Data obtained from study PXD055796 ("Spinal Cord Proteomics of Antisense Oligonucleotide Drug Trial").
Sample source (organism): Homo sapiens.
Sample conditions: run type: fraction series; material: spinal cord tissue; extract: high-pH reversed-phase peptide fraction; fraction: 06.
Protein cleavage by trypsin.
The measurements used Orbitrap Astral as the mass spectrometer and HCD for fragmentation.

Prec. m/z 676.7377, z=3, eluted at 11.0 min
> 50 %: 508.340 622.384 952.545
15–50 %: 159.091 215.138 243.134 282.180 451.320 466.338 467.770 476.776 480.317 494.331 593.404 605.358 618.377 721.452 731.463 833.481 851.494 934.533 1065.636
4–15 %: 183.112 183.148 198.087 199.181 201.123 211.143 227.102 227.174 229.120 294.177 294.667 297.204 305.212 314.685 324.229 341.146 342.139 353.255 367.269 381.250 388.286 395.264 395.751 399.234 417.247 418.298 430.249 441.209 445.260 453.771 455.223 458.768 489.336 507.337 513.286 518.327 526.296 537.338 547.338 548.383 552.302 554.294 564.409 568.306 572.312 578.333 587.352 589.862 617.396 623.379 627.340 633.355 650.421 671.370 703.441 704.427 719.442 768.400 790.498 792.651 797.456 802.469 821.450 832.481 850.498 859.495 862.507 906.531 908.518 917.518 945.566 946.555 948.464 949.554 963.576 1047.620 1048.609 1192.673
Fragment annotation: a2 (183.15); int. II-CO (199.18); int. EV-CO (201.12); b2 (211.14); int. TI (215.14); int. II (227.17); int. EV (229.12); int. IE (243.13); int. PLA (282.18); whole tag (305.21); b3 (324.23); a4 (367.27); int. PLAV (381.25); b4 (395.26); y1 (451.32); a5 (466.34); int. PLAVV (480.32); b5 (494.33); y2 (508.34); int. PLAVVG (537.34); b6 (593.40); y3-NH3 (605.36); y3 (622.38); b7 (650.42); y4-H2O (703.44); y4-NH3 (704.43); b8-H2O (719.44); y4 (721.45); y5-H2O (832.48); b9-H2O (833.48); y5 (850.50); b9 (851.49); b10-H2O (934.53); y6-H2O (945.57); y6-NH3 (946.56); y16-NH3 2+ (949.55); b10 (952.55); y6 (963.58); b11-H2O (1047.62); b11-NH3 (1048.61); b11 (1065.64)
Likeliest peptide: LPLAVVGSNTIIEVNGK(tmtpro)
Probability: 95%
Could also be: none
Molecular formula: C85[13C]7H159N21[15N]2O27 | Calculated mass: 2027.1951 Da | Bond coverage: 14 of 16 | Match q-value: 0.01 | Species: Homo sapiens | Order not fixed by the main ion series: L1-P2, S8-N9